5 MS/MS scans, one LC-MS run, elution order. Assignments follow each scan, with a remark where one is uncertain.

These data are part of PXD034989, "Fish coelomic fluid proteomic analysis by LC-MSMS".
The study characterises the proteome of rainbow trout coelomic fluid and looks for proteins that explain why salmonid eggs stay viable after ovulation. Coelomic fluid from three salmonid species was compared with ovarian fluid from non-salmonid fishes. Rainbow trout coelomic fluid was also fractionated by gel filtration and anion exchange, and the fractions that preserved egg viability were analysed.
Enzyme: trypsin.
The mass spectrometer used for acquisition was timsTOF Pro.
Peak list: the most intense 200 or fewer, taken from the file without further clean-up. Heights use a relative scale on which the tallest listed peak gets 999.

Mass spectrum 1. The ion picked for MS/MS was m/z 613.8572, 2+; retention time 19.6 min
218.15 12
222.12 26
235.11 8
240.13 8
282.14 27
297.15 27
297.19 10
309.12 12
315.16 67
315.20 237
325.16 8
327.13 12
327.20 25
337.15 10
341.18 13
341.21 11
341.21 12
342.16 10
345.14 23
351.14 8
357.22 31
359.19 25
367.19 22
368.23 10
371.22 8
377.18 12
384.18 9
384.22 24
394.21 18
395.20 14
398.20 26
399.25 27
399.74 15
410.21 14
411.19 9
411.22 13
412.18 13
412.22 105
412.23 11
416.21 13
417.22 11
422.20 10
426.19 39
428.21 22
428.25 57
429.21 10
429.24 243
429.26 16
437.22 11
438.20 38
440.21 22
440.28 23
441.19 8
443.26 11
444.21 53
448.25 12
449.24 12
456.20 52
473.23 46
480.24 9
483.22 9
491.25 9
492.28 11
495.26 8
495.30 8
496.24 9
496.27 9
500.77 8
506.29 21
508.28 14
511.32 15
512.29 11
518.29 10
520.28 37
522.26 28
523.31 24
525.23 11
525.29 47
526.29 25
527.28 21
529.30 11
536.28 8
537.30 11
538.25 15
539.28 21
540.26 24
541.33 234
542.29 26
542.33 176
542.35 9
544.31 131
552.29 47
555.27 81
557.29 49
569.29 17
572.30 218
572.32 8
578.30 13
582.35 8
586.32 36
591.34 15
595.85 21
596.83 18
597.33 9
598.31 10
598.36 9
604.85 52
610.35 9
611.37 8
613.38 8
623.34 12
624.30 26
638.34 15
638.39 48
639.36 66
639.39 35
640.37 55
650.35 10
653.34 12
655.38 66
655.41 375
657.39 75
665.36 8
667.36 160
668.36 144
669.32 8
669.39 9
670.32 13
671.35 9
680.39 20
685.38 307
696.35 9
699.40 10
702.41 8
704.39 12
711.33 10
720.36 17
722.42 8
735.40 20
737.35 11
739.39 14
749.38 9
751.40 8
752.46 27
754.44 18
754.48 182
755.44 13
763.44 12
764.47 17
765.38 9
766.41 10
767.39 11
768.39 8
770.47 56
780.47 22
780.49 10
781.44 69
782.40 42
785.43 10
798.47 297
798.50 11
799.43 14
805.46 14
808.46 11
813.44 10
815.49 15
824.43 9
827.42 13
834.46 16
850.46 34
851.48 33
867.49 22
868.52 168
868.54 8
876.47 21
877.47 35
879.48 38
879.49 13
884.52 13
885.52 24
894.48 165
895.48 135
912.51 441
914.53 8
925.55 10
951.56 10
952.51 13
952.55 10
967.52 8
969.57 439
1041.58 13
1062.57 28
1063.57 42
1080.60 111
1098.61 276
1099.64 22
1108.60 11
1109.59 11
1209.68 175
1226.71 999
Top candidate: KETNVLLNPAK 99%
What each peak is: p at 1226.71, b8 at 912.51, y9 at 969.57, y6 at 655.41, b6 at 685.38, b7 at 798.47, y10 at 1098.61, y4 at 429.24, y3 at 315.20, b5 at 572.30, y7 at 754.48, y8 at 868.52, a5 at 544.31, b10 at 1080.60, y4-NH3 at 412.22, b5-NH3 at 555.27, a6 at 657.39, b7-NH3 at 781.44, TNV internal at 315.16, TNVL internal at 428.25, a7 at 770.47, ETNV internal at 444.21, b4-NH3 at 456.20, p-H2O++ at 604.85, y6-NH3 at 638.39, b4 at 473.23, b10-NH3 at 1063.57, y6-NH3 isotope at 639.39, TNV-H2O internal at 297.15, b3 at 359.19, NVL internal at 327.20, ETN internal at 345.14, b7++ at 399.74, b3-H2O at 341.18, a8 at 884.52, ETN-H2O internal at 327.13, b8-NH3++ at 448.25, y2 at 218.15, LLN internal at 341.21, b3-NH3 at 342.16, y9-H2O at 951.56, y3-H2O at 297.19, b2-H2O at 240.13

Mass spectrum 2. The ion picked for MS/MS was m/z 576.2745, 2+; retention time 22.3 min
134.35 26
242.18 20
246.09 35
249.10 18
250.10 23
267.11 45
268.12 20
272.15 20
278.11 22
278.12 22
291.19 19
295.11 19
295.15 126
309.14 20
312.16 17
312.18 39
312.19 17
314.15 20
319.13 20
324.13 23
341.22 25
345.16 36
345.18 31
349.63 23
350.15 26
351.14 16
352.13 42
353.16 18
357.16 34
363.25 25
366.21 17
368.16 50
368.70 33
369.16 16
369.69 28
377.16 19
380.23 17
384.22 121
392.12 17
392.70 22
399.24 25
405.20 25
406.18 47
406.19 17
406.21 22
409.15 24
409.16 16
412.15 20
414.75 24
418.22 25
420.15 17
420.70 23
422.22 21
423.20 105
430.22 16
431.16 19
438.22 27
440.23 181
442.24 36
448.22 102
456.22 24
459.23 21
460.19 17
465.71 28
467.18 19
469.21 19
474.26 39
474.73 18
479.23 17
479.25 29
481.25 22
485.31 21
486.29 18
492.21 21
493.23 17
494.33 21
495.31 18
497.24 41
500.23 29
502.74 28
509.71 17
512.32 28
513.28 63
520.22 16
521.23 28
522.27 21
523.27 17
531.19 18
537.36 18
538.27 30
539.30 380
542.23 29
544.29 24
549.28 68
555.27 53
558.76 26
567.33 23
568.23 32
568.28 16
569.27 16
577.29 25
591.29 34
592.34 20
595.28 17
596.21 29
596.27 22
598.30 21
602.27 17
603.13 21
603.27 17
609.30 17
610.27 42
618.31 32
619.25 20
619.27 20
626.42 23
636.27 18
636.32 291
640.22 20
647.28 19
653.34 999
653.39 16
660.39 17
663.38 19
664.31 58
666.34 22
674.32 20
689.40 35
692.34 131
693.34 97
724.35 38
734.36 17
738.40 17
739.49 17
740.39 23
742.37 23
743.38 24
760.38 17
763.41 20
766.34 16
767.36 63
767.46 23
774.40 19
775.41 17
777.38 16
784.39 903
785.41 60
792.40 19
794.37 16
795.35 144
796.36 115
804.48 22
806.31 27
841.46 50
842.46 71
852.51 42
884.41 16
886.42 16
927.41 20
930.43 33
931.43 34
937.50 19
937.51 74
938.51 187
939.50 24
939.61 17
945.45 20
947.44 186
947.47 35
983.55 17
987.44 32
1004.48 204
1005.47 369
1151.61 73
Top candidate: FGYMNVQHR 99%
What each peak is: y5 at 653.34, y6 at 784.39, y4 at 539.30, y5-NH3 at 636.32, y8 at 1004.48, y7 at 947.44, y3 at 440.23, y2-NH3 at 295.15, y6-NH3 at 767.36, b3 at 368.16, YM-CO internal at 267.11, GYM internal at 352.13, y2 at 312.18, MNV internal at 345.16, y7-NH3 isotope at 931.43, y7-NH3 at 930.43, y8-NH3 at 987.44, b5-NH3 at 596.21, y7-NH3++ at 465.71, y8++ at 502.74, b3-H2O at 350.15, YMN internal at 409.15, y6++ at 392.70, y3-H2O at 422.22, y4-NH3 at 522.27, YM-CO internal isotope at 268.12, YM internal at 295.11, NVQH internal at 479.23, b3 isotope at 369.16

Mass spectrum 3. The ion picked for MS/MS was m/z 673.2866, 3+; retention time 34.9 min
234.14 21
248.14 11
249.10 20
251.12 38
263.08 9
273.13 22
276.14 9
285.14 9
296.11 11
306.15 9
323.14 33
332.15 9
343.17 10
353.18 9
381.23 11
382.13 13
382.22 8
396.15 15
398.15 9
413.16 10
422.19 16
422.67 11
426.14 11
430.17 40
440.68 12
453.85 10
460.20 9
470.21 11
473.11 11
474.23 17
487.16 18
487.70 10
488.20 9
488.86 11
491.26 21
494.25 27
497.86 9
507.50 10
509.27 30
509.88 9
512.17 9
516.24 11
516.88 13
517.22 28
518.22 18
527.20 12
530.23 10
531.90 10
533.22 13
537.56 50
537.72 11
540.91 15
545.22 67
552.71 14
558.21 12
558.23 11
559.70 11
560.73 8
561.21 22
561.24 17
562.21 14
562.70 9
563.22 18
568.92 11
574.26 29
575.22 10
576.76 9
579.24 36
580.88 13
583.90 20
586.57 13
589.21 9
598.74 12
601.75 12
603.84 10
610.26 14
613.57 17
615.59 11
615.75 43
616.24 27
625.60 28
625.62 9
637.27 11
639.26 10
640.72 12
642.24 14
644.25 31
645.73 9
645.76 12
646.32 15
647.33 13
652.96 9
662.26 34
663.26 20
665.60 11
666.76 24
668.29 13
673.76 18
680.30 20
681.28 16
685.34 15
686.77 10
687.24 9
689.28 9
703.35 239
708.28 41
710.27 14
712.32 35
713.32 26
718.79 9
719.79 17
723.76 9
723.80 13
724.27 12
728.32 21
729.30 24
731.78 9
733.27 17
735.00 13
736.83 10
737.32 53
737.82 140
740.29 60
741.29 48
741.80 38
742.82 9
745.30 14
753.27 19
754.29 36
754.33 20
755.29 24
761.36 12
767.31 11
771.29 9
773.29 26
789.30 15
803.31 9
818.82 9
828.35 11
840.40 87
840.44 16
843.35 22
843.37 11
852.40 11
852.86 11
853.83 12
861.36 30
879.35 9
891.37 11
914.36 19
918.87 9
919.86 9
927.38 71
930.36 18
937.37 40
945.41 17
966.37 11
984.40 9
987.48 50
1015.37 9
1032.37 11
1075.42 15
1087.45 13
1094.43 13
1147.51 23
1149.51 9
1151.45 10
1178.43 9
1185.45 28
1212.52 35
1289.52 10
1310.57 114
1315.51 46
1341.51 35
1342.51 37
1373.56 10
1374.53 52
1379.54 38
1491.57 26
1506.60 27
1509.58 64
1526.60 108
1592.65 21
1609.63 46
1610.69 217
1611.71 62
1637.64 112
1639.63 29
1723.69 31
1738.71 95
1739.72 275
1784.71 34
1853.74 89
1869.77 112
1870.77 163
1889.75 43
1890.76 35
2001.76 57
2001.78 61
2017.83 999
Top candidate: FMEHYYC(cam)FHGHQFSK 99%
What each peak is: p at 2017.83, y13 at 1739.72, y6 at 703.35, y12 at 1610.69, y14 at 1870.77, y10 at 1310.57, b12 at 1637.64, b14-H2O at 1853.74, y7 at 840.40, b14-H2O++ at 927.38, b4 at 545.22, b11 at 1509.58, y11++ at 737.32, y8 at 987.48, a12 at 1609.63, b9 at 1315.51, b5 at 708.28, EHY internal at 430.17, a2 at 251.12, b13 at 1784.71, GHQ internal at 323.14, y13-H2O++ at 861.36, y4 at 509.27, y9++ at 574.26, a4 at 517.22, y8++ at 494.25, b11-H2O at 1491.57, y9 at 1147.51, MEHY internal at 561.21, y2 at 234.14, y4-H2O at 491.26, y11-H2O++ at 728.32, a4 isotope at 518.22, YYC(cam) internal at 487.16, y5 at 646.32, y6-H2O at 685.34, MEHY internal isotope at 562.21, b4-H2O at 527.20, GHQF internal at 470.21, b10++ at 686.77, y6-H2O++ at 343.17, b8 at 1178.43, HGHQ internal at 460.20

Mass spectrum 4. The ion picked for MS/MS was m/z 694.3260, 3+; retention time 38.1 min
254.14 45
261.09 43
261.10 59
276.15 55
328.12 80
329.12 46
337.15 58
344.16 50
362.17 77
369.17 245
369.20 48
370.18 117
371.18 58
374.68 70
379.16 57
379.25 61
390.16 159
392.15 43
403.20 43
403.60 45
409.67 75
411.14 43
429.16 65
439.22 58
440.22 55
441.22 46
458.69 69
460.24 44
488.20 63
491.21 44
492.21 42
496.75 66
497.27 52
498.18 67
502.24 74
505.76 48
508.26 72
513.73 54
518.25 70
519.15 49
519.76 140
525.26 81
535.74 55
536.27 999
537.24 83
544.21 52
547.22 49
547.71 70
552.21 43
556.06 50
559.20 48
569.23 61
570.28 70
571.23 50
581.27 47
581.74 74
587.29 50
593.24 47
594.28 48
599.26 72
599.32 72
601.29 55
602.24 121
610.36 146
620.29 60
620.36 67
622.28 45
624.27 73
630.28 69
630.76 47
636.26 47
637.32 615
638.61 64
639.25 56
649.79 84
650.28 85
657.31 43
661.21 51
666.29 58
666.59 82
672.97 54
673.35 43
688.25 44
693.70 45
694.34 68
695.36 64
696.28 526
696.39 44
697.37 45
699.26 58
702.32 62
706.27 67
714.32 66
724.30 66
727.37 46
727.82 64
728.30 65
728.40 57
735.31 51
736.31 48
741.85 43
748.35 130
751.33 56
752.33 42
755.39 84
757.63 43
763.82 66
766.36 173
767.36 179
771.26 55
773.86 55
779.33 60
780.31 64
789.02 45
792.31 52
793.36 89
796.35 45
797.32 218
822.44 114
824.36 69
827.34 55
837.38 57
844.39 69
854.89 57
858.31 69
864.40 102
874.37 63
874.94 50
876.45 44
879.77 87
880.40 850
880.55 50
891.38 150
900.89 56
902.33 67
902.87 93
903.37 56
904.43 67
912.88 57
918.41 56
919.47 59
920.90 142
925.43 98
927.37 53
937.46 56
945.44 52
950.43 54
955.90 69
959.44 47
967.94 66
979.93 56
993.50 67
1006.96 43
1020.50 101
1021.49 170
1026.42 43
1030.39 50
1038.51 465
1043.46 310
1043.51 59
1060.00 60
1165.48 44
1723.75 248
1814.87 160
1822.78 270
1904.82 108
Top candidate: IKPGVDPDDTYNETPYEK 99%
What each peak is: y4 at 536.27, y7 at 880.40, y5 at 637.32, b10 at 1038.51, y8 at 1043.46, y16-NH3 at 1822.78, PGVD internal at 369.17, y6 at 766.36, b10-NH3 at 1021.49, PYE internal at 390.16, b6 at 610.36, b10++ at 519.76, y6-H2O at 748.35, PGVD internal isotope at 370.18, b8 at 822.44, b10-H2O at 1020.50, b12-NH3++ at 649.79, DPD internal at 328.12, TPY internal at 362.17, y6-H2O++ at 374.68, y4-H2O at 518.25, y10++ at 630.28, PDDTYN internal at 706.27, b13-NH3++ at 714.32, b17++ at 967.94, PDDT internal at 429.16, y12-NH3++ at 727.82, y5-NH3 at 620.29, b9-H2O at 919.47, PGVD internal 2nd isotope at 371.18, y3 at 439.22, b9 at 937.46, y2 at 276.15, b11++ at 601.29, y8-NH3++ at 513.73, b17-NH3++ at 959.44, b9-H2O++ at 460.24, ETPY internal at 491.21, y8-NH3 at 1026.42

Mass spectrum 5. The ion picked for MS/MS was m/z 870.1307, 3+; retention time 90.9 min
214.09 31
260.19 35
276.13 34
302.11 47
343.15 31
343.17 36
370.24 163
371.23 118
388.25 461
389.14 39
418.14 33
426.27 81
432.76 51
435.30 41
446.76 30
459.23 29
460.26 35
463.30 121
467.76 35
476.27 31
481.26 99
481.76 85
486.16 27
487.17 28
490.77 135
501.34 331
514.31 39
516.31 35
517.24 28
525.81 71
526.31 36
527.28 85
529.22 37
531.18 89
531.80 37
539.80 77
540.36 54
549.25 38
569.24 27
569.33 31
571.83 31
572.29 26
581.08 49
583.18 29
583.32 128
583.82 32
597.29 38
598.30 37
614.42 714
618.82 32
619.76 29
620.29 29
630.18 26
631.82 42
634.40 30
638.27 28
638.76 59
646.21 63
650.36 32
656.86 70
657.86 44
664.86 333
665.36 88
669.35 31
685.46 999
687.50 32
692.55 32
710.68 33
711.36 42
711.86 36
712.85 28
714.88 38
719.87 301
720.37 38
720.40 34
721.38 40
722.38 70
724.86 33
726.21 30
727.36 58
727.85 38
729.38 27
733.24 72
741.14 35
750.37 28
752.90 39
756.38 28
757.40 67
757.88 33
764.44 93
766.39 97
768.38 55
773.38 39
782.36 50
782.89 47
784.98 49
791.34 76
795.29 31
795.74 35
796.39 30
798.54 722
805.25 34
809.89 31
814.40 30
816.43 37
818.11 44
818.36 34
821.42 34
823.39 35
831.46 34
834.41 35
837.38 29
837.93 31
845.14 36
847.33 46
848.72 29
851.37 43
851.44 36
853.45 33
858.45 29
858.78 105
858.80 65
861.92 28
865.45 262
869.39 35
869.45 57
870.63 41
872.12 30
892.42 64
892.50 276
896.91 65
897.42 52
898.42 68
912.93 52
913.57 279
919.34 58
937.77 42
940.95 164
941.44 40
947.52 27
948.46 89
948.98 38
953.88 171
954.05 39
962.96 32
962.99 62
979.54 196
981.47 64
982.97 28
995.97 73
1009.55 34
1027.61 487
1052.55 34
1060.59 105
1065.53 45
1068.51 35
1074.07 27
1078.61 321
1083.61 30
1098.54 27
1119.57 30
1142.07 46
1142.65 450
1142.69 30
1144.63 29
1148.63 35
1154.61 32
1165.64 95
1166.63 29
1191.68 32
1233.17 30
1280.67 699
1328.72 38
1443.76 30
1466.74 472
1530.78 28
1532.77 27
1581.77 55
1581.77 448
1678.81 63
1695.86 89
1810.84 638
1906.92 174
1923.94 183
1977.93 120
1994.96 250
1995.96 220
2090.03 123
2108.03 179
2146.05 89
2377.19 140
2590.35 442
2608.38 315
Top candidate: FSDLQLMQM(ox)DSGKLEALAILLQK 50%; else FSDLQLM(ox)QMDSGKLEALAILLQK 40%
What each peak is under the best match: y6 at 685.46, y7 at 798.54, y5 at 614.42, b16 at 1810.84, y3 at 388.25, y4 at 501.34, p at 2608.38, b18 at 1994.96, b18 isotope at 1995.96, b17 at 1923.94, b19 at 2108.03, b17-NH3 at 1906.92, y3-H2O at 370.24, b19-H2O at 2090.03, b18-NH3 at 1977.93, y3-NH3 at 371.23, b16-H2O++ at 896.91, b16-H2O++ isotope at 897.42, y18++ at 1009.55